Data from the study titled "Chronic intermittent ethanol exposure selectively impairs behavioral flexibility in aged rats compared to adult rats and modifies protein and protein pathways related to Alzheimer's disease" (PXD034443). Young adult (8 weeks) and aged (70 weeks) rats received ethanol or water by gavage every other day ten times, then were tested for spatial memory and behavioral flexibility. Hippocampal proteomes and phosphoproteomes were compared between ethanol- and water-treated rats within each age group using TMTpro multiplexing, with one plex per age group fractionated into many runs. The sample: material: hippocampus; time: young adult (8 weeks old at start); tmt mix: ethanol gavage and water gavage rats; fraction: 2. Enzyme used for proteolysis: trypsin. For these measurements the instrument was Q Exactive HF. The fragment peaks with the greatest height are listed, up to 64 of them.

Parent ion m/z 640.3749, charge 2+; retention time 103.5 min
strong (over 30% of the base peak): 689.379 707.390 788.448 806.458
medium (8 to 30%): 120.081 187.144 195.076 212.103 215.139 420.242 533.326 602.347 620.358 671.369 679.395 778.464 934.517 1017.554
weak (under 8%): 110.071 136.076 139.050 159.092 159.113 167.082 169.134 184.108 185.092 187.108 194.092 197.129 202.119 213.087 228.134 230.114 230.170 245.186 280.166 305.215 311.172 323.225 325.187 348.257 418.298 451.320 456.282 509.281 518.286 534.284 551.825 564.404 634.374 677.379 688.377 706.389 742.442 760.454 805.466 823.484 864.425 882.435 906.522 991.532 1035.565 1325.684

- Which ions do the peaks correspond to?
  707.390 -> b4, 689.379 -> b4-H2O, 806.458 -> b5, 788.448 -> b5-H2O, 212.103 -> internal QT-H2O, 620.358 -> b3, 1017.554 -> b7-H2O, 934.517 -> b6, 187.144 -> internal TL-CO, 778.464 -> a5, 420.242 -> b1, 533.326 -> b2, 602.347 -> b3-H2O, 215.139 -> internal TL, 679.395 -> a4, 245.186 -> y2, 230.114 -> internal QT, 1035.565 -> b7, 228.134 -> internal VQ, 305.215 -> whole tag, 906.522 -> a6, 159.113 -> internal SV-CO, 187.108 -> internal SV, 202.119 -> internal QT-CO, 197.129 -> internal TL-H2O, 456.282 -> y4-H2O

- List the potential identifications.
  (+304.21)-DLSSVQTLL (very strong, 99%)

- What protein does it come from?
  Spectrin alpha chain, non-erythrocytic 1 (Sptan1, P16086), residues 2007 to 2015 (not unique: other genes encoding it, 3).

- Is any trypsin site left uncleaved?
  None.

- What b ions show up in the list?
  b1, b2, b3, b4, b5, b6 and b7.